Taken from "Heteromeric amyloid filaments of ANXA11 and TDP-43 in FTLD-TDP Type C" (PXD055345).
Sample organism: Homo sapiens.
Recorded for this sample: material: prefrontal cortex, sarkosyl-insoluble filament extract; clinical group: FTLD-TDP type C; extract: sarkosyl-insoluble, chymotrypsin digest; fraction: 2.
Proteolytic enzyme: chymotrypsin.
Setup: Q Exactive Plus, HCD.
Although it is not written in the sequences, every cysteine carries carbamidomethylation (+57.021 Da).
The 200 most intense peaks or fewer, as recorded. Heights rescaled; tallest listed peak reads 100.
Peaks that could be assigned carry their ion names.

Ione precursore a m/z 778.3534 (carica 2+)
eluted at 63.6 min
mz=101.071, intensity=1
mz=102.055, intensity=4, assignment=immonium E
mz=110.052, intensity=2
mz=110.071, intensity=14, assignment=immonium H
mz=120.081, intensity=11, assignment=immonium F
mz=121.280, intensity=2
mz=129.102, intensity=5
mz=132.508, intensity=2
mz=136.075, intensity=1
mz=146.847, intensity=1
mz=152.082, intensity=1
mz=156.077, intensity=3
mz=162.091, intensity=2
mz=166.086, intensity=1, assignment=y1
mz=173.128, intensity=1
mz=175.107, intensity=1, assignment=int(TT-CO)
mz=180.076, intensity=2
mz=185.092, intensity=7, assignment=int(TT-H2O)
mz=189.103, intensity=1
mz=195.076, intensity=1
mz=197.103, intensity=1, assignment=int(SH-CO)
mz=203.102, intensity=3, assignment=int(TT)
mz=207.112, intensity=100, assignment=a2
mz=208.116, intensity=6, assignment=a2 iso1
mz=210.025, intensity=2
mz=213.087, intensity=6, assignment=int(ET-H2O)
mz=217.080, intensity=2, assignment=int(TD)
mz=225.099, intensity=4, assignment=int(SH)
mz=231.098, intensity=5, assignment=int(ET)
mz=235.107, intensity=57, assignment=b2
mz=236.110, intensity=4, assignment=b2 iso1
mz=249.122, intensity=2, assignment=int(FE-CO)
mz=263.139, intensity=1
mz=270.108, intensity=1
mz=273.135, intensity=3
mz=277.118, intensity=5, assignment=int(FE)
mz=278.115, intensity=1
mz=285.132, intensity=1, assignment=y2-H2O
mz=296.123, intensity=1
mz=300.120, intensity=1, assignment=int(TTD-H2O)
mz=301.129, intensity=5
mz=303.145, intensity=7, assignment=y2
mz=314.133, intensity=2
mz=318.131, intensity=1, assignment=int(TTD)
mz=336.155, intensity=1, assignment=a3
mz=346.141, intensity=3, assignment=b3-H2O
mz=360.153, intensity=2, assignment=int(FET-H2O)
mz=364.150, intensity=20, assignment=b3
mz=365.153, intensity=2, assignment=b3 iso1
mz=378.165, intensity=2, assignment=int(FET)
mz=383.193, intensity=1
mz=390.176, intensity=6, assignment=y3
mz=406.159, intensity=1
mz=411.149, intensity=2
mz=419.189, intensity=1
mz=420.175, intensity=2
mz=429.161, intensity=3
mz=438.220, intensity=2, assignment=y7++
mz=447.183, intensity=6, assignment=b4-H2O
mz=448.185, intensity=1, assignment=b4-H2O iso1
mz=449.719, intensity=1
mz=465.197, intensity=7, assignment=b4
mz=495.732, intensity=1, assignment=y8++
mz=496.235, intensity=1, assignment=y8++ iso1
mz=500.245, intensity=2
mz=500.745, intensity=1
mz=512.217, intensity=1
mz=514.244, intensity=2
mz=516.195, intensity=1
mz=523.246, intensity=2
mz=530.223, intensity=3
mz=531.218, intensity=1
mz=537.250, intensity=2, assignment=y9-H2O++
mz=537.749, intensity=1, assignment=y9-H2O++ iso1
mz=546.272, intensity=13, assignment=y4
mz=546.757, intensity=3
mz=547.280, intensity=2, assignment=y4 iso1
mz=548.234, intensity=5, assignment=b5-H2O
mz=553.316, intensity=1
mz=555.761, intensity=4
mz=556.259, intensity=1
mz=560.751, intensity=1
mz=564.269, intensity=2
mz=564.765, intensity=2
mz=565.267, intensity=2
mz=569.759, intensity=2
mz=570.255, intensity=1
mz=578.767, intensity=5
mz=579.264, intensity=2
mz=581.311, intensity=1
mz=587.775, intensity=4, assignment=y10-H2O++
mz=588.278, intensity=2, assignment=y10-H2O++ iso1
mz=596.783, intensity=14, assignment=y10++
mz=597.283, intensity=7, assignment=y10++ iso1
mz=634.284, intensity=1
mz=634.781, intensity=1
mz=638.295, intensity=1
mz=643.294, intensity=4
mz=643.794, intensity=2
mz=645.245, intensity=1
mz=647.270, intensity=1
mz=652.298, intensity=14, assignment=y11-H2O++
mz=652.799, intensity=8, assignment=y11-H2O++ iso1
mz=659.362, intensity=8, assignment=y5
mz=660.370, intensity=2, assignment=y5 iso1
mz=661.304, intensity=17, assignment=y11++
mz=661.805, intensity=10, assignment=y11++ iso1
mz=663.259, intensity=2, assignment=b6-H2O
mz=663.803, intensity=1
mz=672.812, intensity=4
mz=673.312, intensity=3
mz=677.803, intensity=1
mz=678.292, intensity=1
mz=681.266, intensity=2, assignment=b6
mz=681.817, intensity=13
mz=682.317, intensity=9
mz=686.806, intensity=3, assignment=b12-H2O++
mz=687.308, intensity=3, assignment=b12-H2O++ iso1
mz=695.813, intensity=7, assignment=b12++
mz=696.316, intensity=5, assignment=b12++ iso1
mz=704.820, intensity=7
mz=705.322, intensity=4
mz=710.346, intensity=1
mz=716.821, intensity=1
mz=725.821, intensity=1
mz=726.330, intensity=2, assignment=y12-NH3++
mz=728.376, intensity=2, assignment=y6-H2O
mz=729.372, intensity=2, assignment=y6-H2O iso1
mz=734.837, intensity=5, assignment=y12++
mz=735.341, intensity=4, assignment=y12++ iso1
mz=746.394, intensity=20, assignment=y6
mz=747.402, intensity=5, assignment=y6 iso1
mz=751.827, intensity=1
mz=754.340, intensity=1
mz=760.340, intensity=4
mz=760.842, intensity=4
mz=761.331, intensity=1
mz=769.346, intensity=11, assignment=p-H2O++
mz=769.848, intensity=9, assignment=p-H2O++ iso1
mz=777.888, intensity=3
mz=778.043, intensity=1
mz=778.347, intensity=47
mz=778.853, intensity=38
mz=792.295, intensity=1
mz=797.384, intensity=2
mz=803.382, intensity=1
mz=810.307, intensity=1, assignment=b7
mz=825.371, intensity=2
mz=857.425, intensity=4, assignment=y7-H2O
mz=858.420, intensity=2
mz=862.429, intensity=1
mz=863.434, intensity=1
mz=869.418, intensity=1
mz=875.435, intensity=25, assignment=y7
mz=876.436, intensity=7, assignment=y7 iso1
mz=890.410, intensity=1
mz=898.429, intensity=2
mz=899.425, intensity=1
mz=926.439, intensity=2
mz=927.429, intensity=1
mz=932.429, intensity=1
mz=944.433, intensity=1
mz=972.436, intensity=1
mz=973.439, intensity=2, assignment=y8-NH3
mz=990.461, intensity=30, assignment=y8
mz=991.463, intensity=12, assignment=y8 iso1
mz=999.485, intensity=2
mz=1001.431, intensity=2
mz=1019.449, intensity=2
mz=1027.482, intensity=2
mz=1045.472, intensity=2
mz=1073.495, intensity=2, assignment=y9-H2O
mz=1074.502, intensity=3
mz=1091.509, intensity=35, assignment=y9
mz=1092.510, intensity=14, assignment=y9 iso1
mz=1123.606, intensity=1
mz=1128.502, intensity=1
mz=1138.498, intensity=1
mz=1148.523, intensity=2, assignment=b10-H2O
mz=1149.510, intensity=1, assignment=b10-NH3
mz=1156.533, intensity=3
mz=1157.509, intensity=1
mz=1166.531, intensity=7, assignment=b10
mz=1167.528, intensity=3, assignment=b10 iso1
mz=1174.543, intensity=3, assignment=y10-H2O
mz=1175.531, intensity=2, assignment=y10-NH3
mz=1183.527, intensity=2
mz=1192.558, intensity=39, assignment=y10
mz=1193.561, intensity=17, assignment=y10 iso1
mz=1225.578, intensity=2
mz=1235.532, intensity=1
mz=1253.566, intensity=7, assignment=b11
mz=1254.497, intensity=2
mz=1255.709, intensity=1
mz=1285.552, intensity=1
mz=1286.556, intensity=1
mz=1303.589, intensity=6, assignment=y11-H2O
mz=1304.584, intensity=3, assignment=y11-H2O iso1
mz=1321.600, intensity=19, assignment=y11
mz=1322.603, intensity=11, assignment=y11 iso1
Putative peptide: SFETTDESLRSHF (prob. 99%)
Theoretical neutral mass: 1554.6951 Da | Bonds covered: 12 of 12 | Order not fixed by the main ion series: none